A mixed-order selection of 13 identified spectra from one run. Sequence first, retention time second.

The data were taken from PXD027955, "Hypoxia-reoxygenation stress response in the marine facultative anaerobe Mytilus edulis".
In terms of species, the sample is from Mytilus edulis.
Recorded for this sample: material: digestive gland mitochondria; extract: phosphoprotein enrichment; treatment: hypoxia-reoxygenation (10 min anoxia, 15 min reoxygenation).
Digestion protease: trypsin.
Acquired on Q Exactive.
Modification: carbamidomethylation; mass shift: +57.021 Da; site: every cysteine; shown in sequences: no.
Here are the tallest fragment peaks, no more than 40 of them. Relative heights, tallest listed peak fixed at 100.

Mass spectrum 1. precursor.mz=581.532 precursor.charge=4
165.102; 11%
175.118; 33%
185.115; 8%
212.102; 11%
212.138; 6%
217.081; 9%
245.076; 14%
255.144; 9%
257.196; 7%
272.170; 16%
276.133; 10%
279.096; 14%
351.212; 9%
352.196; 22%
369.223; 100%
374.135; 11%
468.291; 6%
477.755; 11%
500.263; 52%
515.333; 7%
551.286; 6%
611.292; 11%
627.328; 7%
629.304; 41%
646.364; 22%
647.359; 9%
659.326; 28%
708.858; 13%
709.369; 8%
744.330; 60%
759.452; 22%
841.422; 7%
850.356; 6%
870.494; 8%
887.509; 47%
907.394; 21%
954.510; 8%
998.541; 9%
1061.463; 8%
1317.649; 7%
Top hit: KKPNPEM(ox)LFTDVYDEMPPR
Chance of being right: 99%
Not ruled out: n/a
Fragment annotation:
y1 175.118
y3²⁺ 185.115
internal PN 212.102
internal TD 217.081
internal DE 245.076
y2-NH3 255.144
b2 257.196
y2 272.170
internal YD 279.096
y3-H2O 351.212
y3-NH3 352.196
y3 369.223
internal PEM(ox) 374.135
b4 468.291
b8²⁺ 477.755
y4 500.263
b9²⁺ 551.286
y5-H2O 611.292
y5 629.304
b11²⁺ 659.326
b12²⁺ 708.858
y6 744.330
b7 841.422
y7 907.394
b8 954.510
b11 1317.649
Elution time: 94.4 minutes

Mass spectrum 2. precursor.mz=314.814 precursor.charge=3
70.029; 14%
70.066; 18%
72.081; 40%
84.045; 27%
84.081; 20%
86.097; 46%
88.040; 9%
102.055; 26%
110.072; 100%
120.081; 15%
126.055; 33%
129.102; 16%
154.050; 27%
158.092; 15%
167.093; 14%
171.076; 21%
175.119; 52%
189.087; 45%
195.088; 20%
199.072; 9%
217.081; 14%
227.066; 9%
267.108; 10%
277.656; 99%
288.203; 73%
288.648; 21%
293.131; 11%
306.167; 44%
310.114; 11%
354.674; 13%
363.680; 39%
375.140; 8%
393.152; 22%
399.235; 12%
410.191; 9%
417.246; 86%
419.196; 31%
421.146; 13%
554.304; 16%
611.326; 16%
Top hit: SEDGHEIR
Chance of being right: 99%
Not ruled out: n/a
Fragment annotation:
imm. E-H2O 84.045
imm. L/I 86.097
imm. D 88.040
imm. E 102.055
imm. H 110.072
y1-NH3 158.092
internal GH-CO 167.093
y1 175.119
a2 189.087
internal GH 195.088
b2-H2O 199.072
b2 217.081
internal HE 267.108
y4²⁺ 277.656
y2 288.203
y5²⁺ 306.167
internal DGH 310.114
y6-H2O²⁺ 354.674
y6²⁺ 363.680
y3-H2O 399.235
y3 417.246
y7-H2O²⁺ 419.196
y4 554.304
y5 611.326
Elution time: 12.1 minutes

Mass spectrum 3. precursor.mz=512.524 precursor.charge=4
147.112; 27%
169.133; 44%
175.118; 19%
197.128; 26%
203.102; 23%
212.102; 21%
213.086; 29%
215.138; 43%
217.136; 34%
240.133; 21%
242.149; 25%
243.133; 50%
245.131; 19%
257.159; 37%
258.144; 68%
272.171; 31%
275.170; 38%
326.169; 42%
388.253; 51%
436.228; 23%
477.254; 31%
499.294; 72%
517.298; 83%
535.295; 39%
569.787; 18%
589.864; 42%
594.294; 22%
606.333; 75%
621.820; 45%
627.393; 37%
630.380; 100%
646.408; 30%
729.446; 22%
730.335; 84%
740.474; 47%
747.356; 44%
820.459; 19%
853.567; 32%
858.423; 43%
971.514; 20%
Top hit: TEDRLDKIESMVIELQK
Chance of being right: 99%
Not ruled out: n/a
Fragment annotation:
y1 147.112
a2 203.102
b2-H2O 213.086
internal IE-CO 215.138
internal LQ 242.149
internal IE 243.133
y2-H2O 257.159
y2-NH3 258.144
y2 275.170
y3 388.253
b8-H2O²⁺ 477.254
y4-H2O 499.294
y4 517.298
b10²⁺ 594.294
y15³⁺ 606.333
y5 630.380
y6 729.446
b6 730.335
b7 858.423
b8 971.514
Elution time: 112.3 minutes

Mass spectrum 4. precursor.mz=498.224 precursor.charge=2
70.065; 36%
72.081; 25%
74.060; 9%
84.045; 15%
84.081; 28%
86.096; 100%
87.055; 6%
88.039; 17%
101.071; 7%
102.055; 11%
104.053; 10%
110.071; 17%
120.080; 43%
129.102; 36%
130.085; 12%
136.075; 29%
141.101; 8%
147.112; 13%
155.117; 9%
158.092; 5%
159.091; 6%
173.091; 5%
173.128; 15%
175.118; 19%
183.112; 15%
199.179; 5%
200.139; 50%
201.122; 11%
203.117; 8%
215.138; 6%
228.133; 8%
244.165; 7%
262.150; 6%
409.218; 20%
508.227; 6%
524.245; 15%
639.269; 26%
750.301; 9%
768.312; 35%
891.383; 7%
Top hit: NLEDDFSR
Chance of being right: 99%
Not ruled out: n/a
Fragment annotation:
imm. E-H2O 84.045
imm. L/I 86.096
a1 87.055
imm. D 88.039
imm. E 102.055
imm. F 120.080
y1-NH3 158.092
y1 175.118
a2 200.139
b2 228.133
y2 262.150
y3 409.218
y4 524.245
y5 639.269
y6-H2O 750.301
y6 768.312
Elution time: 68.0 minutes

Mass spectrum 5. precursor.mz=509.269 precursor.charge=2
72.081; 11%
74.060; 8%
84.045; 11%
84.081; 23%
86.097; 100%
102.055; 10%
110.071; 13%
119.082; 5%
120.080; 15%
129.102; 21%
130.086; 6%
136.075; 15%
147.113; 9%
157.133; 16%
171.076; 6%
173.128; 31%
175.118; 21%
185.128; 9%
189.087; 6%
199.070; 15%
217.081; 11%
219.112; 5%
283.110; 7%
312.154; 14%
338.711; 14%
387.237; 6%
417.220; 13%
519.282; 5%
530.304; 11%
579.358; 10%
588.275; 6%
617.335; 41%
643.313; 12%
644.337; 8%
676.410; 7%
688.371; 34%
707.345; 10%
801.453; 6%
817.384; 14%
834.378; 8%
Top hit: ESLASINQR
Chance of being right: 99%
Not ruled out: n/a
Fragment annotation:
imm. E-H2O 84.045
imm. L/I 86.097
a1 102.055
internal LA-CO 157.133
y1 175.118
internal LA 185.128
a2 189.087
b2-H2O 199.070
b2 217.081
b3-H2O 312.154
y3 417.220
y4 530.304
y5 617.335
y6 688.371
y7 801.453
Elution time: 40.0 minutes

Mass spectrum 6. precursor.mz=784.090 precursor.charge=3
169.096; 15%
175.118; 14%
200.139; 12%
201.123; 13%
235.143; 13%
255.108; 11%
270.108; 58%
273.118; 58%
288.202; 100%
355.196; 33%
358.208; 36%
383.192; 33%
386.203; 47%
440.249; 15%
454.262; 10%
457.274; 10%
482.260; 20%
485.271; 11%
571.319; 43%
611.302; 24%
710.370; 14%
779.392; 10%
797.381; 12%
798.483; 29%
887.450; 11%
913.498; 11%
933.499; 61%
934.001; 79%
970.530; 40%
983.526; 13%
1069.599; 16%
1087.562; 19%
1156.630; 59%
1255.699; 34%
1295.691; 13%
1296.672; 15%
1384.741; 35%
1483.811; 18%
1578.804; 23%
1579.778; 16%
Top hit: ASNLVPGDIVEVSVGDKVPADIR
Chance of being right: 99%
Not ruled out: n/a
Fragment annotation:
internal PA 169.096
y1 175.118
b3-H2O 255.108
internal PGD 270.108
b3 273.118
y2 288.202
a4 358.208
internal PGDI 383.192
b4 386.203
internal DKVP 440.249
a5 457.274
internal PGDIV 482.260
b5 485.271
y5 571.319
internal PGDIVE 611.302
y7 798.483
y18²⁺ 933.499
y18²⁺+i 934.001
y9 970.530
y10 1069.599
y11 1156.630
y12 1255.699
y13 1384.741
y14 1483.811
Elution time: 107.0 minutes

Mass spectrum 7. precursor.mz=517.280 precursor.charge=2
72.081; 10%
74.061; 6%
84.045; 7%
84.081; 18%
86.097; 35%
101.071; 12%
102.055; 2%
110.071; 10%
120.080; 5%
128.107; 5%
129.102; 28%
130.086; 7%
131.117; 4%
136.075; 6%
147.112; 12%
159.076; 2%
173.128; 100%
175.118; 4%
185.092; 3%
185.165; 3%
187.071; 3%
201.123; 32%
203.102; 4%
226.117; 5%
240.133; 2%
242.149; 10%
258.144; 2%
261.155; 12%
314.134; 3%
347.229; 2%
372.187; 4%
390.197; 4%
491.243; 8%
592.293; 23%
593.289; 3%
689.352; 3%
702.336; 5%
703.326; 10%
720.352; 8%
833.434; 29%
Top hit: TVLQTTENK
Chance of being right: 99%
Not ruled out: n/a
Fragment annotation:
imm. V 72.081
a1 74.061
imm. E-H2O 84.045
imm. K-NH3 84.081
imm. L/I 86.097
imm. Q 101.071
imm. E 102.055
y1-H2O 129.102
y1-NH3 130.086
y1 147.112
a2 173.128
internal TT-H2O 185.092
b2 201.123
internal TT 203.102
internal LQ 242.149
y2 261.155
y3-H2O 372.187
y3 390.197
y4 491.243
y5 592.293
y6-H2O 702.336
y6-NH3 703.326
y6 720.352
y7 833.434
Elution time: 21.8 minutes

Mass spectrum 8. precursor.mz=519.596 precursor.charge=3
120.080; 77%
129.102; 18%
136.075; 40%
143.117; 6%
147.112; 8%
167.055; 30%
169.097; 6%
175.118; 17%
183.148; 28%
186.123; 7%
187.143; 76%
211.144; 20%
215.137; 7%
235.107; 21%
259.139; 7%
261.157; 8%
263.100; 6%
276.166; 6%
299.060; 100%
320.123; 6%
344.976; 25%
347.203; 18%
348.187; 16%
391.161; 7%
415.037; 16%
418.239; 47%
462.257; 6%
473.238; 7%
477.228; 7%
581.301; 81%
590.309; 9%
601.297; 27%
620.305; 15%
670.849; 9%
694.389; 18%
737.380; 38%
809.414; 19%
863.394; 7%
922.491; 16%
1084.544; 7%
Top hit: FDPLFQDIYAATR
Chance of being right: 99%
Not ruled out: n/a
Fragment annotation:
imm. F 120.080
imm. Y 136.075
y1 175.118
internal PL-CO 183.148
internal PL 211.144
a2 235.107
y2-NH3 259.139
internal LF 261.157
b2 263.100
y2 276.166
y3 347.203
internal FQD 391.161
y4 418.239
b4 473.238
y5 581.301
y10-H2O²⁺ 590.309
internal PLFQD 601.297
b5 620.305
y6 694.389
y7 809.414
b7 863.394
y9 1084.544
Elution time: 128.7 minutes

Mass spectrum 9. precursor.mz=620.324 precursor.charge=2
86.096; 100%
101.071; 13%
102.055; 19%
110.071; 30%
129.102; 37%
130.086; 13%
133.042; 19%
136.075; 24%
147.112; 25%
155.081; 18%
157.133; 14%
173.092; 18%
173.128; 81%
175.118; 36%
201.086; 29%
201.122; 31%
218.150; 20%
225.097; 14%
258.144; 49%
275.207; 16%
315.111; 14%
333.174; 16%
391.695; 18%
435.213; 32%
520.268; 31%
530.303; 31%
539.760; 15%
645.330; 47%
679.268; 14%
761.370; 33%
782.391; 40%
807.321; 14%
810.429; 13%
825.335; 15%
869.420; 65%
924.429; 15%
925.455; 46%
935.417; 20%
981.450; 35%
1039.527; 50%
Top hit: SLGLSHDQNLR
Chance of being right: 99%
Not ruled out: n/a
Fragment annotation:
imm. L/I 86.096
imm. Q 101.071
imm. H 110.071
a2 173.128
y1 175.118
b2 201.122
internal SH 225.097
b3 258.144
y6²⁺ 391.695
y7²⁺ 435.213
y9²⁺ 520.268
y4 530.303
y5 645.330
y6 782.391
y7 869.420
b9-NH3 935.417
y9 1039.527
Elution time: 38.5 minutes

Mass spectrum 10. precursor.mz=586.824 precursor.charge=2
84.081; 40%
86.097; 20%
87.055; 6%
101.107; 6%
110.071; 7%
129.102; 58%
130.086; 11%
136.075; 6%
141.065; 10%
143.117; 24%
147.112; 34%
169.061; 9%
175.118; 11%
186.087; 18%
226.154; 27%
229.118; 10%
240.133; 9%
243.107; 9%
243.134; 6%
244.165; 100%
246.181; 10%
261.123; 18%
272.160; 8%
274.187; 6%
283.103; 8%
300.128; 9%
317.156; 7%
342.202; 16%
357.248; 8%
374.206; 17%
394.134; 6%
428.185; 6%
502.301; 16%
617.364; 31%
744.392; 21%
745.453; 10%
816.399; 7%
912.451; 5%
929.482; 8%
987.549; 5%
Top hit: ANNQKPYLPK
Chance of being right: 99%
Not ruled out: n/a
Fragment annotation:
imm. K-NH3 84.081
imm. L/I 86.097
imm. N 87.055
imm. K 101.107
y1-H2O 129.102
y1-NH3 130.086
imm. Y 136.075
y1 147.112
b2-NH3 169.061
b2 186.087
y2-H2O 226.154
internal NQ 243.107
y2 244.165
internal PY 261.123
b3-NH3 283.103
b3 300.128
y3 357.248
internal PYL 374.206
b4 428.185
y4-H2O 502.301
y5 617.364
y6 745.453
b7 816.399
b8-NH3 912.451
b8 929.482
Elution time: 18.6 minutes

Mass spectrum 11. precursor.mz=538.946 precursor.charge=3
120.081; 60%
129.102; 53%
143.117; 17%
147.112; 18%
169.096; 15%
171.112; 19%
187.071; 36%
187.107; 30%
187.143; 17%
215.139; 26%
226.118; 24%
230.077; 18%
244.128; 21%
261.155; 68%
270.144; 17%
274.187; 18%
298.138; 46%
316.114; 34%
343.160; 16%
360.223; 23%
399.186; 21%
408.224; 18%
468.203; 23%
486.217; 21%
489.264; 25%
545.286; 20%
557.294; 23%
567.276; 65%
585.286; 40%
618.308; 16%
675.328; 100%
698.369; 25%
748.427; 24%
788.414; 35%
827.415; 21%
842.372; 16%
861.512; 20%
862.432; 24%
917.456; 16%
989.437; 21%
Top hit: TPAESVIELGEEVNK
Chance of being right: 98%
Not ruled out: n/a
Fragment annotation:
y1-H2O 129.102
y1 147.112
internal PA 169.096
a2 171.112
internal GE 187.071
internal SV 187.107
y2-NH3 244.128
y2 261.155
b3 270.144
internal PAE 298.138
internal GEE 316.114
internal EVN 343.160
y3 360.223
b4 399.186
b5-H2O 468.203
b5 486.217
y4 489.264
a6 557.294
b6-H2O 567.276
b6 585.286
y5 618.308
y6 675.328
b7 698.369
y7 788.414
b8 827.415
y8 917.456
Elution time: 100.3 minutes

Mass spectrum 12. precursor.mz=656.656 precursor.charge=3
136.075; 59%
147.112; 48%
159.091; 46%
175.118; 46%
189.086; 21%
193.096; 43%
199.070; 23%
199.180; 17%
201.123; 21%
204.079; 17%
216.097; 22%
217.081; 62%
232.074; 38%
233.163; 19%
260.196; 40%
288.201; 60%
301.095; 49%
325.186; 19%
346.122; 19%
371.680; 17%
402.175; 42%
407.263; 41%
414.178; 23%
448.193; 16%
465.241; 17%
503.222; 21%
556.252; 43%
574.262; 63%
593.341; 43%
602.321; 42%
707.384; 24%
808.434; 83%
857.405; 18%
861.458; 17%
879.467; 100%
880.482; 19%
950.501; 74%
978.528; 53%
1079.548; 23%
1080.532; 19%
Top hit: CASIAAVSEEAATNWFIK
Chance of being right: 99%
Not ruled out: n/a
Fragment annotation:
y1 147.112
imm. W 159.091
internal SE-CO 189.086
internal SE-H2O 199.070
internal SI 201.123
a2 204.079
internal TN 216.097
internal SE 217.081
b2 232.074
y2 260.196
b3-H2O 301.095
internal SEE 346.122
internal TNW 402.175
y3 407.263
b4-H2O 414.178
internal NWF 448.193
b5 503.222
b6-H2O 556.252
b6 574.262
y4 593.341
y5 707.384
y6 808.434
y7-H2O 861.458
y7 879.467
y8 950.501
y9 1079.548
Elution time: 125.2 minutes

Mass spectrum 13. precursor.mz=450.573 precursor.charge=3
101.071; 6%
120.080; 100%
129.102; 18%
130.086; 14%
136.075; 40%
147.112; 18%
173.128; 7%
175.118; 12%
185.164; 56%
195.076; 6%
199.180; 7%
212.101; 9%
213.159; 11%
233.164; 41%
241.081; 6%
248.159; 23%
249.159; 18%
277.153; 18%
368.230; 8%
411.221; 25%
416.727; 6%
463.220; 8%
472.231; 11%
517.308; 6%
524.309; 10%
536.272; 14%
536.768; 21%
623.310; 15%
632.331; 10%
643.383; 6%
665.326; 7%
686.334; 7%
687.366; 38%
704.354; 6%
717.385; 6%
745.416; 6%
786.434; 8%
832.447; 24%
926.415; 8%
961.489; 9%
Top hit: FIQESLDRVDK
Chance of being right: 99%
Not ruled out: n/a
Fragment annotation:
imm. Q 101.071
imm. F 120.080
y1-H2O 129.102
y1-NH3 130.086
y1 147.112
a2 233.164
y7²⁺ 416.727
y4 517.308
b9-NH3²⁺ 536.272
y9-NH3²⁺ 536.768
y5 632.331
y6 745.416
y7 832.447
y8 961.489
Elution time: 61.8 minutes